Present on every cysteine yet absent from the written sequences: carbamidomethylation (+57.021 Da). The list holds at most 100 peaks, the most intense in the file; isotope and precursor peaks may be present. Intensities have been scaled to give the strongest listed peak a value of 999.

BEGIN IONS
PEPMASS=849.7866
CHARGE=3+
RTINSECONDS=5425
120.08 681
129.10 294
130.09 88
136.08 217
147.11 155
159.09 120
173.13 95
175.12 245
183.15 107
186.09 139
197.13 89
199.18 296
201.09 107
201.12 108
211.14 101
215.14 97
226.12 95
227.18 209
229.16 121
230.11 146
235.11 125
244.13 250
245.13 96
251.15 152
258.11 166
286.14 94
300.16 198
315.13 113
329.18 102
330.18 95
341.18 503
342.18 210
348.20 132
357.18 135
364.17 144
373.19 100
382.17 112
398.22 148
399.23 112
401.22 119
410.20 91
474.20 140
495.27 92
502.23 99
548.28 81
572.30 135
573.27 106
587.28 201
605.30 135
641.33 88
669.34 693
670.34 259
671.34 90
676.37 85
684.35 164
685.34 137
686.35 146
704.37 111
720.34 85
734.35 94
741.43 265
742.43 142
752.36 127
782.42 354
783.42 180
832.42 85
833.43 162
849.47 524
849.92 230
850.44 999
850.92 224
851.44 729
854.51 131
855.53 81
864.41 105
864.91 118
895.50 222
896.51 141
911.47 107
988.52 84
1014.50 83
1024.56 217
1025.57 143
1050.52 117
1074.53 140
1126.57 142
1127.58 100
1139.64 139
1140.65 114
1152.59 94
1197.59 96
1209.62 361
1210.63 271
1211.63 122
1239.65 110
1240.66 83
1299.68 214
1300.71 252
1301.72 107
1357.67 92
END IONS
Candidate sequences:
1. IIANQVEKDDLVGQEILPFSYR (confidence 99%)
Modifications: none
Theoretical neutral mass: 2546.3381 Da
Bond coverage: 10 of 21
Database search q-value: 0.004
Source protein: Uncharacterized protein (SEUCBS140593_005698, A0ABP0BZJ7)
Peak labels: 175.12 (y1), 669.34 (y5), 782.42 (y6), 895.50 (y7), 1024.56 (y8), 1152.59 (y9), 1209.62 (y10), 227.18 (b2), 1126.57 (b10), 1239.65 (b11), 199.18 (a2), 315.13 (int. GQE), 357.18 (int. QVE), 120.08 (imm(F)), 136.08 (imm(Y)), 670.34 (y5 13C), 671.34 (y5 13C2), 783.42 (y6 13C), 896.51 (y7 13C), 1025.57 (y8 13C), 1127.58 (b10 13C), 1210.63 (y10 13C), 1211.63 (y10 13C2), 1240.66 (b11 13C)

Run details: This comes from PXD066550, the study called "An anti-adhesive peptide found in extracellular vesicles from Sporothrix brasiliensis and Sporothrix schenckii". Organism(s): Sporothrix sp. Digestion protease: trypsin. Tandem mass spectra were obtained on Orbitrap Exploris 480 by means of HCD fragmentation.